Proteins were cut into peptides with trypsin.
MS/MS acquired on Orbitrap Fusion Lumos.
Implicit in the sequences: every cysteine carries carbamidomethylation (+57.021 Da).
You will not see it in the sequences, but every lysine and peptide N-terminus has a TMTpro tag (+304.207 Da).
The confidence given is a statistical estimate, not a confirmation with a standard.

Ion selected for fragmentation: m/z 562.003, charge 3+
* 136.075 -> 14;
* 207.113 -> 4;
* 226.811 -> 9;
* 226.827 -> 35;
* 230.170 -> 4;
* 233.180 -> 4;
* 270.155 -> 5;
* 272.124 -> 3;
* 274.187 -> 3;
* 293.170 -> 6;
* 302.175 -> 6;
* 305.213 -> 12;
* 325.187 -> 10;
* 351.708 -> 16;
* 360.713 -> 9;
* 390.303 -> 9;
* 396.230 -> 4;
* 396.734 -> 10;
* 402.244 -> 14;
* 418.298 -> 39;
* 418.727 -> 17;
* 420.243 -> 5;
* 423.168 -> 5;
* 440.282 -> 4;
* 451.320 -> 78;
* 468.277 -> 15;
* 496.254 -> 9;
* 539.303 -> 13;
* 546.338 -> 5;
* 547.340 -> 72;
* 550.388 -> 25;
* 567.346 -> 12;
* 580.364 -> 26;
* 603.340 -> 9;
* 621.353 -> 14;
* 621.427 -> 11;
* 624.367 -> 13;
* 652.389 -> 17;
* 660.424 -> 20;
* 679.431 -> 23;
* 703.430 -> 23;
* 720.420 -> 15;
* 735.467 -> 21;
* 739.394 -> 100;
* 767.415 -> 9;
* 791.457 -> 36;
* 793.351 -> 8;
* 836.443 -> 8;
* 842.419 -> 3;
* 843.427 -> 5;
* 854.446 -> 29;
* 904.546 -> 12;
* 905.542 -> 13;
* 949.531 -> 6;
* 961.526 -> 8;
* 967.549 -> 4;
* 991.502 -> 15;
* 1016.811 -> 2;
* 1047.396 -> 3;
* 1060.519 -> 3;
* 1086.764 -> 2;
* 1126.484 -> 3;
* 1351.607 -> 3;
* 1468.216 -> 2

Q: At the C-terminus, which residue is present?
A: Lysine (K).

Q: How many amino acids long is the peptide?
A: Length: 10 residues.

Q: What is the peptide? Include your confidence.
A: YVGDPINAVK
ID confidence: confident

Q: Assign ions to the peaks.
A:
ion	m/z
y1	451.32
y2	550.39
y3	621.43
y4	735.47
b1	468.28
b2	567.35
b3	624.37
b4	739.39
b5	836.44
b6	949.53
a1	440.28
VGD internal	272.12
PIN internal	325.19
imm(Y)	136.08
intact tag	305.21
Probably co-isolated: QSTVALVVEK, charge 3, m/z 561.35; its peaks: y2 580.36, b3 621.35, y3 679.43, b4 720.42, b5 791.46, b6 904.55